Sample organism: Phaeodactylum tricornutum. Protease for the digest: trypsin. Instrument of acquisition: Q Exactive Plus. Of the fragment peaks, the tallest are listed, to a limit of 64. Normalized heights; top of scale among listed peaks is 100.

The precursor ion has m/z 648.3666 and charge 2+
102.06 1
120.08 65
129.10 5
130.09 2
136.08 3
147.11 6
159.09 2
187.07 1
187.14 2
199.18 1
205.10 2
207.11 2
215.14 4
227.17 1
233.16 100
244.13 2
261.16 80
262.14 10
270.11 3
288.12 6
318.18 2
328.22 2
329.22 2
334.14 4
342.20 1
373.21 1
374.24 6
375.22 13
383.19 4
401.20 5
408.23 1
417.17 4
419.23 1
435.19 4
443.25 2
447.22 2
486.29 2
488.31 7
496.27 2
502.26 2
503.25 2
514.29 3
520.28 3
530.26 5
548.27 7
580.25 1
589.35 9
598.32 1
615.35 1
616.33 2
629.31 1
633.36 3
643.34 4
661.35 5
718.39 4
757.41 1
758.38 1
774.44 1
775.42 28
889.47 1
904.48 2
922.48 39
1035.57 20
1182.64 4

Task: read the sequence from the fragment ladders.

The precursor's neutral mass is 1294.719 Da, given m/z 648.3666 and charge 2+.

Series: y; read from: C-terminus; start: water plus a proton (19.018):
y1 147.11: +128.09 = K
y2 262.14: +115.03 = D
y3 375.22: +113.08 = L/I
y4 488.31: +113.09 = L/I
y5 589.35: +101.04 = T
y6 718.39: +129.04 = E
y7 775.42: +57.03 = G
y8 922.48: +147.06 = F
y9 1035.57: +113.09 = L/I
y10 1182.64: +147.07 = F
Subtract the last y ion from the whole peptide (MH+): 113.09 = L/I

b ladder, read from the N-terminal end, beginning with a proton (1.007):
b2 261.16: +260.15 = a gap, perhaps F + L/I
b3 374.24: +113.08 = L/I

Record: peptide LFIFGETLLDK, matched; mass 1294.717 Da, calculated. Caveat: nothing in these steps tells L from I.

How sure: near certain, 99%
Assignments:
m/z 102.06: imm. E
m/z 120.08: imm. F
m/z 129.10: y(1)-H2O
m/z 130.09: y(1)-NH3
m/z 147.11: y(1)
m/z 187.07: int(GE)
m/z 187.14: int(TL-CO)
m/z 199.18: int(LL-CO)
m/z 205.10: int(FG)
m/z 215.14: int(TL)
m/z 227.17: int(LL)
m/z 233.16: a(2)
m/z 244.13: y(2)-H2O
m/z 261.16: b(2)
m/z 262.14: y(2)
m/z 270.11: int(GET-H2O)
m/z 288.12: int(GET)
m/z 318.18: int(IFG)
m/z 328.22: int(TLL)
m/z 334.14: int(FGE)
m/z 342.20: int(LLD)
m/z 374.24: b(3)
m/z 375.22: y(3)
m/z 401.20: int(GETL)
m/z 408.23: int(FIF)
m/z 435.19: int(FGET)
m/z 443.25: int(TLLD)
m/z 447.22: int(IFGE)
m/z 488.31: y(4)
m/z 589.35: y(5)
m/z 718.39: y(6)
m/z 757.41: y(7)-H2O
m/z 775.42: y(7)
m/z 904.48: y(8)-H2O
m/z 922.48: y(8)
m/z 1035.57: y(9)
m/z 1182.64: y(10)